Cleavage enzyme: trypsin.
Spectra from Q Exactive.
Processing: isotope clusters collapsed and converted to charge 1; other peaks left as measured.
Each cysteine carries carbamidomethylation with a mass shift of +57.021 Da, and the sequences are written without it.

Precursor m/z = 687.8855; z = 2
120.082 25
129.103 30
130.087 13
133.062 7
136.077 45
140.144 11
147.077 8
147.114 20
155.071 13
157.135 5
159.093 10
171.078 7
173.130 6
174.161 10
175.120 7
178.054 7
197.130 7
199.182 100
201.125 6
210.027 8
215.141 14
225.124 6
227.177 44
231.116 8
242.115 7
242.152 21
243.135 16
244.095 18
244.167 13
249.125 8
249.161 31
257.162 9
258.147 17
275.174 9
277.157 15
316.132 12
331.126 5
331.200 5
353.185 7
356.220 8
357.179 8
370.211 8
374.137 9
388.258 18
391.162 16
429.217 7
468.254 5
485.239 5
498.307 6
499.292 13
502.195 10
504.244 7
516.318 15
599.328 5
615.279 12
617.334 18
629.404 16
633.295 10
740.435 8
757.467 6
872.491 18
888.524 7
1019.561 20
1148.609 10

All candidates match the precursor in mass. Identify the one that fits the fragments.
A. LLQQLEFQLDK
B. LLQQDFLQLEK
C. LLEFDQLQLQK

C
Tally of matched b and y ions: 4 for A, 3 for B and 11 for C.

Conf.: 0.99
Peak identities: 199.182 a2; 227.177 b2; 129.103 y1-H2O; 120.082 immonium F; 242.152 internal QL; 1019.561 y8; 147.114 y1; 872.491 y7; 388.258 y3; 244.095 internal DQ; 258.147 y2-NH3; 391.162 internal FDQ; 243.135 internal LE; 629.404 y5; 516.318 y4; 215.141 internal LE-CO; 130.087 y1-NH3; 499.292 y4-NH3; 1148.609 y9; 257.162 y2-H2O; 275.174 y2; 370.211 internal QLQ; 740.435 y6-NH3; 357.179 internal DQL; 356.220 b3; 757.467 y6; 498.307 y4-H2O; 225.124 internal LE-H2O; 485.239 internal DQLQ